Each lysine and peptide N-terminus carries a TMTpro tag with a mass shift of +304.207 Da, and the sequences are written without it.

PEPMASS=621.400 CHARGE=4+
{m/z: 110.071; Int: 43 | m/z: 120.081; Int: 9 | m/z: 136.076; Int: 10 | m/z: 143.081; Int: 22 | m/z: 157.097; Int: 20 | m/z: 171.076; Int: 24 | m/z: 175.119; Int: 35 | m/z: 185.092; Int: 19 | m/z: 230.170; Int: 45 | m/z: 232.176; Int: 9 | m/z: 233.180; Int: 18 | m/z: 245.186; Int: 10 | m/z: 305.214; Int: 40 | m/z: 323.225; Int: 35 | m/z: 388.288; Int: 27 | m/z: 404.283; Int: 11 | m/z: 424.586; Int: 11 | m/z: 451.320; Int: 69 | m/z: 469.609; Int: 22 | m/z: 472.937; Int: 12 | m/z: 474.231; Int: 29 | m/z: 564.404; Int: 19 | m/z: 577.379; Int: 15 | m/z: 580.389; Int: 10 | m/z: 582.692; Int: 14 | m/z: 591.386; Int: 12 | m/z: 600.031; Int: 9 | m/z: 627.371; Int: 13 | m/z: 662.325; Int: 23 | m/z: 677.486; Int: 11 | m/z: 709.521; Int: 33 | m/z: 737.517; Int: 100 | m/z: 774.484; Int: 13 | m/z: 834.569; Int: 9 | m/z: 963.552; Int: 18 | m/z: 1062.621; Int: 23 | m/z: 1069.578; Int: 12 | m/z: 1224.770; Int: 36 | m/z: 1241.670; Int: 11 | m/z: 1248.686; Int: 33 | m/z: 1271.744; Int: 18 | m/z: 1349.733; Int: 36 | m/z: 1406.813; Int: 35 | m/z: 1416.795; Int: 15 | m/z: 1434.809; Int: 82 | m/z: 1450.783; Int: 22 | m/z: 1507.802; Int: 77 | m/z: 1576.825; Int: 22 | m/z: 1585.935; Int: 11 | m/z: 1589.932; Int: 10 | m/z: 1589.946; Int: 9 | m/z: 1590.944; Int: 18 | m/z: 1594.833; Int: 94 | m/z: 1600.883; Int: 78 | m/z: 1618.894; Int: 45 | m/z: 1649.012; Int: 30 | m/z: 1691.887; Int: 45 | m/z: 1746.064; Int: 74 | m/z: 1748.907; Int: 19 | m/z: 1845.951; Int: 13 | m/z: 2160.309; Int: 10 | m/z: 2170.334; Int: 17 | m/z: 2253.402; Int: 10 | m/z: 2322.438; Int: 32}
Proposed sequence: KPPPSKEELLK - 98%
PTMs: only the fixed ones
Chemical formula: C90[13C]28H200N18[15N]8O29
Theoretical neutral mass: 2481.5677 Da
Bond coverage: 5 of 10
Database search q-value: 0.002
From protein: Eukaryotic translation initiation factor 4 gamma 2 (Eif4g2, Q62448)
Precursor neutral mass: 2481.571 Da
Residues whose order the peaks leave open: P3-E8
Ions assigned: {"y1": 451.32, "y2": 564.40, "y3": 677.49, "y9": 1649.01, "y10": 1746.06, "y10^3": 582.69, "b1": 737.52, "b2": 834.57, "a1": 709.52, "intact tag": 305.21}

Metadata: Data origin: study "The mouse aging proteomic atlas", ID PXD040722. Origin (species): Mus musculus. The sample: strain: C57BL/6J; genotype: wild type; mixed in run: ages 6, 15, 24 and 30 months. Digested with trypsin. The instrument in this experiment was Orbitrap Fusion Lumos.